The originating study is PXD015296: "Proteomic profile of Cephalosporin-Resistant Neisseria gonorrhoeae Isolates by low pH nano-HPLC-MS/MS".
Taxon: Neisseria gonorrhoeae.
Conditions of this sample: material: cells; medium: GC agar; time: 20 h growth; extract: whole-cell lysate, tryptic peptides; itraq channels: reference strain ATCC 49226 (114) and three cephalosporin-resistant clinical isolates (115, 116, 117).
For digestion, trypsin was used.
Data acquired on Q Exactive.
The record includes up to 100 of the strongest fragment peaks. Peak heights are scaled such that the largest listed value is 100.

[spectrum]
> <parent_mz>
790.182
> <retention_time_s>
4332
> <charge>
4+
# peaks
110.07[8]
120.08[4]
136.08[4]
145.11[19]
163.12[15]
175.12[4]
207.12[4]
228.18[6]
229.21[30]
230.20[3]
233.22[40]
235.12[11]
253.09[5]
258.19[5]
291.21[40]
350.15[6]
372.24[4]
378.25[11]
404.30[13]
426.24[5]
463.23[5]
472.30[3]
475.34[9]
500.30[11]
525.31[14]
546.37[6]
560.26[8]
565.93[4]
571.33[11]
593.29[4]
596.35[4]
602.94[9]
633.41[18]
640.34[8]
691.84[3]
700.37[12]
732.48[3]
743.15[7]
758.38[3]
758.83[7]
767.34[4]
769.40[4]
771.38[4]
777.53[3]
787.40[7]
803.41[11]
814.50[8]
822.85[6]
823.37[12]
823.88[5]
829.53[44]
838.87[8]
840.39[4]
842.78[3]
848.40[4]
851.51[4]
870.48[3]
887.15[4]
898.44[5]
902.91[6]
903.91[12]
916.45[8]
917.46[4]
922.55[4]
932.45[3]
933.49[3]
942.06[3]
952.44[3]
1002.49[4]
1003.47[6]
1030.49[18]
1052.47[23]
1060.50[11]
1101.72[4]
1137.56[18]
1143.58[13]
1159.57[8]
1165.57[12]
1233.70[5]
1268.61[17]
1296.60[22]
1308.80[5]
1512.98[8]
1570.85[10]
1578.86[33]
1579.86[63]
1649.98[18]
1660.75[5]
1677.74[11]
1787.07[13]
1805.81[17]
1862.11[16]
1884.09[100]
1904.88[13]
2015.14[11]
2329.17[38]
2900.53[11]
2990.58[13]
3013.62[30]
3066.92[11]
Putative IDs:
#1 (+144.10)-LNQAESENLMPHDLINAK(+144.10)PVSAAIK(+144.10) and a sodium ion in place of a proton (+21.982 Da), position not fixed by the fragments (90%)
Precursor neutral mass: 3156.699 Da
Identified fragments:
  291.21 y1
  404.30 y2
  475.34 y3
  546.37 y4
  633.41 y5
  732.48 y6
  829.53 y7
  1101.72 y8
  1512.98 y12
  1649.98 y13
  596.35 y14^3+
  1884.09 y15
  2015.14 y16
  2900.53 y24
  258.19 b1
  372.24 b2
  500.30 b3
  571.33 b4
  700.37 b5
  787.40 b6
  916.45 b7
  1030.49 b8
  1143.58 b9
  823.37 b13^2+
  2329.17 b18
  769.40 b6-18
  898.44 b7-18
  230.20 a1
  472.30 a3
  1002.49 a8
  426.24 internal PVSAA
  110.07 immonium H
  145.11 cleaved tag